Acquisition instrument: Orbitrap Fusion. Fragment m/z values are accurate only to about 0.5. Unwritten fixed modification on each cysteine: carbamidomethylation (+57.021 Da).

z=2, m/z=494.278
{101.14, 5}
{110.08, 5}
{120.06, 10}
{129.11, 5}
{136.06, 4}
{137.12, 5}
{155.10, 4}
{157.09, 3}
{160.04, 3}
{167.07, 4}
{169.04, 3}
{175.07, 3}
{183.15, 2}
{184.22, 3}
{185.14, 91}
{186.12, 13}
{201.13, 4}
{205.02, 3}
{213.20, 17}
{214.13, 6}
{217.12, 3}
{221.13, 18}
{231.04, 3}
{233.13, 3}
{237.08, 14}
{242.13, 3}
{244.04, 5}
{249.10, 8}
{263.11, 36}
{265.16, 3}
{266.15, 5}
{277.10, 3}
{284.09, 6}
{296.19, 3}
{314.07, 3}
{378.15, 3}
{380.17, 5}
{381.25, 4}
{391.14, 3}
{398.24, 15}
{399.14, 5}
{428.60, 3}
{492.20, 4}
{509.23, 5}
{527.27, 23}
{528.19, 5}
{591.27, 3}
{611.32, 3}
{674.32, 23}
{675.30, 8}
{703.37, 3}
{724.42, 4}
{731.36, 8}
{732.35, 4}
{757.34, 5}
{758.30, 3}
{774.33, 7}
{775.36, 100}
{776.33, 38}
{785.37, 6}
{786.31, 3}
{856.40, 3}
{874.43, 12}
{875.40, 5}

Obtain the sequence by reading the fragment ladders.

The precursor is at m/z 494.278, its charge is 2+, and its neutral mass is 986.541 Da.

Series: y; read from: C-terminus; start: water plus a proton (19.018):
y2 284.09: +265.07 = a gap (could be H + K/Q, in either order)
y3 398.24: +114.15 = N
y4 527.27: +129.03 = E
y5 674.32: +147.05 = F
y6 775.36: +101.04 = T
y7 874.43: +99.07 = V
Remainder from the last y ion to MH+: 113.12 = L/I

The steps fix LVTFEN[265.07 Da], where a mass stands for residues that they leave open. L = Leu or Ile.

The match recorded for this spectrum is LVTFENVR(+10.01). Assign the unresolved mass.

VR(+10.01) accounts for the 265.07 gap (calc. 265.178).
Total: 986.542 Da calculated, 986.541 Da from the precursor.

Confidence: 99%
Peak annotations:
- 120.06: F immonium
- 167.07: y1-H2O
- 185.14: y1 or a2
- 213.20: b2
- 266.15: y2-H2O
- 284.09: y2
- 296.19: b3-H2O
- 380.17: y3-H2O
- 398.24: y3
- 399.14: y3 iso1
- 509.23: y4-H2O
- 527.27: y4
- 528.19: y4 iso1
- 674.32: y5
- 675.30: y5 iso1
- 757.34: y6-H2O
- 775.36: y6
- 776.33: y6 iso1
- 785.37: b7-H2O
- 856.40: y7-H2O
- 874.43: y7
- 875.40: y7 iso1